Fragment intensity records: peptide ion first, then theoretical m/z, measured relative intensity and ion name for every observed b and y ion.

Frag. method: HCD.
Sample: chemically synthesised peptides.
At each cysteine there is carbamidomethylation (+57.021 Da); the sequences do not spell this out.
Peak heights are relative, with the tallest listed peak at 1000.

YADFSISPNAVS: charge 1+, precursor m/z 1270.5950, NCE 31
235.108 , 180 [b2]
350.135 , 640 [b3]
487.251 , 1000 [y5]
497.203 , 100 [b4]
574.283 , 320 [y6]
584.235 , 260 [b5]
784.351 , 200 [b7]
1066.484 , 100 [b10]

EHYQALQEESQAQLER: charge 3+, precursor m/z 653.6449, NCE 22
175.119 , 200 [y1]
267.109 , 70 [b2]
273.156 , 30 [y4^2]
304.162 , 280 [y2]
308.674 , 40 [y5^2]
315.138 , 30 [b5^2]
371.680 , 160 [b6^2]
372.704 , 50 [y6^2]
416.220 , 190 [y7^2]
417.246 , 400 [y3]
430.172 , 40 [b3]
435.709 , 220 [b7^2]
480.741 , 60 [y8^2]
500.230 , 420 [b8^2]
545.304 , 570 [y4]
558.231 , 110 [b4]
564.751 , 350 [b9^2]
608.267 , 220 [b10^2]
609.291 , 200 [y10^2]
616.341 , 1000 [y5]
629.268 , 490 [b5]
665.833 , 30 [y11^2]
672.297 , 140 [b11^2]
707.815 , 280 [b12^2]
742.352 , 710 [b6]
744.400 , 480 [y6]
771.845 , 120 [b13^2]
828.387 , 100 [b14^2]
831.432 , 770 [y7]
846.913 , 10 [y14^2]
870.410 , 390 [b7]
892.908 , 60 [b15^2]
960.474 , 310 [y8]
999.453 , 220 [b8]
1089.517 , 340 [y9]
1128.496 , 170 [b9]
1215.528 , 40 [b10]
1217.576 , 60 [y10]
1343.586 , 10 [b11]
1414.623 , 20 [b12]

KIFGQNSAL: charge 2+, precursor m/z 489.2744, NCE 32
132.102 , 1000 [y1]
203.139 , 330 [y2]
242.186 , 190 [b2]
287.671 , 40 [b5^2]
344.692 , 40 [b6^2]
388.208 , 300 [b7^2]
389.255 , 180 [b3]
404.214 , 20 [y4]
446.276 , 40 [b4]
574.335 , 300 [b5]
688.378 , 350 [b6]
775.410 , 440 [b7]
846.447 , 400 [b8]

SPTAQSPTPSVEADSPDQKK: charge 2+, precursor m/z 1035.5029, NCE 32
185.092 , 267 [b2]
275.208 , 200 [y2]
286.140 , 467 [b3]
357.177 , 533 [b4]
403.266 , 200 [y3]
485.235 , 667 [b5]
572.267 , 600 [b6]
615.346 , 533 [y5]
702.378 , 1000 [y6]
770.368 , 133 [b8]
817.405 , 133 [y7]
888.442 , 200 [y8]
1017.485 , 133 [y9]
1300.638 , 600 [y12]
1498.738 , 800 [y14]
1585.770 , 200 [y15]

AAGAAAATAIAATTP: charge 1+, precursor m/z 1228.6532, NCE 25
271.140 , 20 [b4]
342.177 , 50 [b5]
413.214 , 130 [b6]
484.251 , 190 [b7]
585.299 , 300 [b8]
656.336 , 530 [b9]
769.420 , 1000 [b10]
840.457 , 890 [b11]
911.495 , 660 [b12]
1012.542 , 150 [b13]
1113.590 , 70 [b14]

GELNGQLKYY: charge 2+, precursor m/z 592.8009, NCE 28
182.081 , 1000 [y1]
187.071 , 640 [b2]
300.155 , 190 [b3]
345.145 , 660 [y2]
414.198 , 80 [b4]
420.732 , 40 [b8^2]
443.227 , 50 [y7^2]
473.239 , 460 [y3]
499.769 , 170 [y8^2]
502.264 , 70 [b9^2]
586.324 , 290 [y4]
599.278 , 100 [b6]
712.362 , 230 [b7]
714.382 , 100 [y5]
771.404 , 470 [y6]
840.457 , 160 [b8]
885.446 , 700 [y7]
998.531 , 260 [y8]
1003.521 , 440 [b9]

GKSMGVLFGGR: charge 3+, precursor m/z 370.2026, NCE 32
175.119 , 240 [y1]
186.124 , 90 [b2]
218.619 , 40 [y4^2]
232.140 , 60 [y2]
273.156 , 10 [b3]
275.161 , 30 [y5^2]
289.162 , 710 [y3]
404.196 , 10 [b4]
436.230 , 1000 [y4]
461.218 , 80 [b5]
462.242 , 20 [y9^2]
549.314 , 220 [y5]
560.286 , 150 [b6]
673.370 , 30 [b7]
705.404 , 20 [y7]